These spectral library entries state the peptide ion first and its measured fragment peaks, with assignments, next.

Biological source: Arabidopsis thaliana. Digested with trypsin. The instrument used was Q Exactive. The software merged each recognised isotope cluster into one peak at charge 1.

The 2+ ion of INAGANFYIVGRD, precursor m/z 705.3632
[98.305,10]
[101.071,11]
[120.081,65] [F immonium]
[129.102,87]
[129.110,11]
[136.075,51] [Y immonium]
[143.118,10]
[147.112,21]
[155.081,19]
[158.092,14] [int(NA-28)]
[171.112,28]
[175.119,23]
[183.113,24]
[186.087,35] [int(NA)]
[187.144,29]
[197.128,12]
[200.140,35] [a(2)]
[201.122,13]
[202.082,38]
[204.133,11]
[223.611,23]
[228.134,86] [b(2)]
[243.109,17] [int(NAG)]
[261.159,20]
[262.150,26]
[299.171,18] [b(3)]
[328.153,23]
[347.166,56] [y(3)]
[434.208,12]
[446.234,45] [y(4)]
[559.321,37] [y(5)]
[594.334,12]
[722.380,77] [y(6)]
[751.372,37]
[807.997,13]
[869.441,37] [y(7)]
[979.495,51]
[983.489,62] [y(8)]
[1088.461,20]
[1111.547,75] [y(10)]
[1151.739,14]
[1182.577,100] [y(11)]
Probability correct: 0.99

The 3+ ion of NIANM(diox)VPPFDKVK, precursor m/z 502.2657
[110.071,2]
[120.081,17] [F immonium]
[129.102,10] [y(1)-18]
[130.086,3] [y(1)-17]
[136.043,5]
[136.076,4]
[141.102,6]
[147.113,5] [y(1)]
[155.118,9]
[169.062,2]
[169.133,1]
[173.129,2]
[175.118,7]
[183.113,7]
[185.164,3]
[186.087,10] [int(AN)]
[187.143,2]
[200.139,50] [a(2)]
[201.123,4]
[208.715,1]
[211.110,1] [b(2)-17]
[223.745,1]
[228.134,9] [b(2)]
[235.110,2]
[265.119,2]
[278.079,7] [int(NM(diox))]
[299.172,2] [b(3)]
[303.177,7]
[332.090,2]
[349.117,40] [int(ANM(diox))]
[360.153,3] [int(PFD)]
[374.276,3] [y(3)]
[377.148,2] [int(NM(diox)V)]
[403.163,6]
[406.737,3] [y(7)-18^2+]
[413.212,3] [b(4)]
[420.190,2]
[448.188,2] [int(ANM(diox)V)]
[454.172,1]
[457.206,4] [int(PPFD)]
[472.183,3]
[488.248,4] [int(PFDK)]
[489.306,2] [y(4)]
[542.190,2]
[559.216,3] [b(5)-17]
[569.316,3]
[576.243,14] [b(5)]
[585.301,6] [int(PPFDK)]
[587.311,4]
[630.812,1] [y(11)-17^2+]
[636.369,2] [y(5)]
[639.332,3] [y(11)^2+]
[644.321,3]
[666.361,2]
[684.371,3] [int(PPFDKV)]
[702.375,3]
[733.423,23] [y(6)]
[812.462,4] [y(7)-18]
[830.476,100] [y(7)]
[830.630,1]
[832.470,2]
[902.433,2]
[929.540,4] [y(8)]
[1092.567,3] [y(9)]
Probability correct: 0.90